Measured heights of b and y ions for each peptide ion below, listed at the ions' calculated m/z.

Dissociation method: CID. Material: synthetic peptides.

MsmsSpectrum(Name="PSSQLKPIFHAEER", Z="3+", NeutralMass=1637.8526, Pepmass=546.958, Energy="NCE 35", MZ=[1126.600, 998.505, 901.453, 851.499, 788.369, 771.407, 738.414, 732.878, 727.891, 684.375, 668.356, 641.362, 620.346, 603.835, 568.317, 563.804, 513.267, 504.241, 499.756, 451.230, 433.204, 426.253, 400.183, 394.688, 369.711, 321.184, 304.162, 272.124, 185.092, 175.119], intensity=[3.2, 55.6, 4.8, 6.3, 27.0, 90.5, 3.2, 25.4, 100.0, 12.7, 44.4, 52.4, 25.4, 15.9, 23.8, 38.1, 22.2, 63.5, 73.0, 6.3, 17.5, 4.8, 12.7, 15.9, 3.2, 28.6, 42.8, 6.3, 7.9, 9.5], ion=["y9", "y8", "y7", "b8", "y6", "y13^2", "b7", "b13^2", "y12^2", "y11^2", "b12^2", "b6", "y10^2", "b11^2", "b10^2", "y9^2", "b5", "y4", "y8^2", "y7^2", "y3", "b8^2", "b4", "y6^2", "b7^2", "b6^2", "y2", "b3", "b2", "y1"])

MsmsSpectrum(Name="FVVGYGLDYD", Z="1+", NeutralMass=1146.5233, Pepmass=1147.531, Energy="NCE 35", MZ=[1014.493, 1000.462, 901.394, 851.430, 802.325, 745.304, 736.403, 623.319, 582.241, 566.297, 525.219, 403.234], intensity=[100.0, 1.0, 85.0, 65.0, 62.0, 19.0, 28.0, 10.0, 7.0, 13.0, 2.0, 2.0], ion=["b9", "y9", "y8", "b8", "y7", "y6", "b7", "b6", "y5", "b5", "y4", "b4"])

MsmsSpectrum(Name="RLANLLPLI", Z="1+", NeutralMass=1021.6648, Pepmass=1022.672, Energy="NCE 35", MZ=[891.577, 866.571, 778.493, 753.487, 682.450, 681.441, 568.407, 455.272, 342.239, 341.230], intensity=[87.1, 4.8, 29.0, 3.2, 4.8, 100.0, 61.3, 50.0, 9.7, 3.2], ion=["b8", "y8", "b7", "y7", "y6", "b6", "y5", "b4", "y3", "b3"])

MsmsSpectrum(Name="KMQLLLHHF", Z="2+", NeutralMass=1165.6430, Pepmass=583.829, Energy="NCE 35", MZ=[1038.555, 1001.571, 907.515, 864.512, 779.456, 727.453, 666.372, 614.369, 553.288, 519.781, 501.285, 454.261, 440.204, 432.760, 388.201, 303.145, 260.143], intensity=[23.0, 5.0, 14.0, 72.0, 18.0, 21.0, 15.0, 15.0, 19.0, 31.0, 100.0, 2.0, 17.0, 2.0, 6.0, 32.0, 6.0], ion=["y8", "b8", "y7", "b7", "y6", "b6", "y5", "b5", "y4", "y8^2", "b4", "y7^2", "y3", "b7^2", "b3", "y2", "b2"])

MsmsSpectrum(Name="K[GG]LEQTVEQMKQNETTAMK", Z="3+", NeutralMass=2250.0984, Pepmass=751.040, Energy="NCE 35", MZ=[1438.667, 1329.683, 1309.624, 1201.588, 1181.565, 1070.548, 1053.004, 1050.525, 1004.988, 987.483, 951.965, 948.445, 942.489, 922.430, 901.441, 883.924, 850.917, 819.895, 813.446, 794.371, 786.396, 769.371, 729.375, 719.837, 714.378, 680.328, 665.345, 655.316, 613.330, 601.298, 591.286, 551.286, 535.777, 525.766, 485.272, 471.748, 461.719, 450.238, 407.227, 397.689, 356.229, 349.190, 340.668, 278.153], intensity=[2.0, 2.0, 1.0, 5.0, 5.0, 6.0, 8.0, 9.0, 31.0, 10.0, 4.0, 100.0, 8.0, 22.0, 3.0, 35.0, 3.0, 32.0, 9.0, 13.0, 2.0, 10.0, 8.0, 16.0, 8.0, 6.0, 5.0, 9.0, 5.0, 2.0, 8.0, 8.0, 2.0, 9.0, 15.0, 8.0, 2.0, 4.0, 1.0, 2.0, 17.0, 3.0, 2.0, 2.0], ion=["y12", "b10", "y11", "b9", "y10", "b8", "b17^2", "y9", "y17^2", "b16^2", "b15^2", "y16^2", "b7", "y8", "b14^2", "y15^2", "b13^2", "y14^2", "b6", "y7", "b12^2", "y13^2", "b11^2", "y12^2", "b5", "y6", "b10^2", "y11^2", "b4", "b9^2", "y10^2", "y5", "b8^2", "y9^2", "b3", "b7^2", "y8^2", "y4", "b6^2", "y7^2", "b2", "y3", "y6^2", "y2"])

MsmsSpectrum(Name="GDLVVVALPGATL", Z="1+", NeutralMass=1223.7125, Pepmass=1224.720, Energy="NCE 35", MZ=[1093.625, 992.578, 921.540, 864.519, 767.466, 741.451, 654.382, 642.382, 583.345, 571.345, 484.277, 458.261], intensity=[34.0, 44.0, 4.0, 2.0, 100.0, 5.0, 13.0, 8.0, 3.0, 15.0, 2.0, 17.0], ion=["b12", "b11", "b10", "b9", "b8", "y8", "b7", "y7", "b6", "y6", "b5", "y5"])

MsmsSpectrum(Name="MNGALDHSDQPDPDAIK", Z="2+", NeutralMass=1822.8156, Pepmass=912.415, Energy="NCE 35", MZ=[1677.717, 1564.633, 1493.596, 1450.681, 1337.597, 1281.516, 1222.570, 1166.490, 1085.511, 1069.437, 998.479, 941.378, 883.452, 846.895, 839.362, 826.351, 789.873, 782.820, 761.363, 755.393, 747.302, 739.319, 725.844, 669.302, 658.341, 641.262, 611.789, 602.260, 543.314, 374.149, 331.234], intensity=[5.0, 5.0, 10.0, 3.0, 11.0, 100.0, 19.0, 1.0, 16.0, 29.0, 7.0, 26.0, 5.0, 5.0, 7.0, 6.0, 15.0, 12.0, 3.0, 21.0, 2.0, 12.0, 3.0, 2.0, 1.0, 1.0, 2.0, 3.0, 84.0, 1.0, 8.0], ion=["b16", "b15", "b14", "y13", "y12", "b12", "y11", "b11", "y10", "b10", "y9", "b9", "y8", "y16^2", "b16^2", "b8", "y15^2", "b15^2", "y14^2", "y7", "b14^2", "b7", "y13^2", "y12^2", "y6", "b12^2", "y11^2", "b6", "y5", "b4", "y3"])

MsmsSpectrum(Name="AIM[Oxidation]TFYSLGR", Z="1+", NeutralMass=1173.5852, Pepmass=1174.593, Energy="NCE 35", MZ=[1000.481, 990.471, 943.459, 843.436, 830.375, 743.343, 742.388, 595.320, 580.280, 432.257, 345.224], intensity=[2.0, 4.0, 3.0, 100.0, 15.0, 13.0, 68.0, 39.0, 23.0, 20.0, 5.0], ion=["b9", "y8", "b8", "y7", "b7", "b6", "y6", "y5", "b5", "y4", "y3"])

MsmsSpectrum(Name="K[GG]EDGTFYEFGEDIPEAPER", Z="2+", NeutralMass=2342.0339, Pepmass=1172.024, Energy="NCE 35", MZ=[1971.861, 1942.834, 1871.797, 1856.834, 1799.812, 1698.765, 1645.702, 1551.696, 1532.618, 1417.591, 1388.633, 1288.548, 1259.590, 1231.527, 1112.522, 1084.458, 1055.500, 955.416, 926.458, 811.431, 792.352, 698.347, 645.284, 601.294, 487.215, 472.251, 401.214, 372.188], intensity=[6.0, 10.0, 6.0, 9.0, 2.0, 8.0, 53.0, 15.0, 17.0, 6.0, 15.0, 2.0, 24.0, 11.0, 24.0, 13.0, 4.0, 9.0, 12.0, 34.0, 7.0, 100.0, 2.0, 2.0, 5.0, 27.0, 11.0, 2.0], ion=["y17", "b16", "b15", "y16", "y15", "y14", "b13", "y13", "b12", "b11", "y12", "b10", "y11", "b9", "y10", "b8", "y9", "b7", "y8", "y7", "b6", "y6", "b5", "y5", "b3", "y4", "y3", "b2"])

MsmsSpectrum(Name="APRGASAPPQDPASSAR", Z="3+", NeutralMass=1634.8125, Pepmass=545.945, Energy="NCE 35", MZ=[1048.517, 933.490, 928.448, 831.396, 731.358, 708.379, 703.337, 652.323, 611.326, 608.807, 588.310, 573.289, 540.289, 524.762, 513.254, 491.257, 467.249, 464.728, 453.257, 420.220, 403.219, 354.693, 352.172, 333.188, 294.659], intensity=[4.0, 2.0, 11.0, 4.0, 1.0, 2.0, 15.0, 2.0, 48.0, 2.0, 24.0, 5.0, 2.0, 26.0, 100.0, 3.0, 24.0, 3.0, 1.0, 3.0, 6.0, 17.0, 3.0, 1.0, 11.0], ion=["b11", "b10", "y9", "y8", "b16^2", "b8", "y7", "b14^2", "b7", "b13^2", "y6", "b12^2", "b6", "b11^2", "y10^2", "y5", "b10^2", "y9^2", "b5", "y4", "b9^2", "b8^2", "y7^2", "y3", "y6^2"])

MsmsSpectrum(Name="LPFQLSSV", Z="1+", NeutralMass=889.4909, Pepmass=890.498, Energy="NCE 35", MZ=[777.414, 773.419, 686.387, 680.361, 599.355, 533.293, 486.271, 405.234, 358.213], intensity=[25.0, 95.0, 39.0, 10.0, 68.0, 10.0, 100.0, 6.0, 8.0], ion=["y7", "b7", "b6", "y6", "b5", "y5", "b4", "y4", "b3"])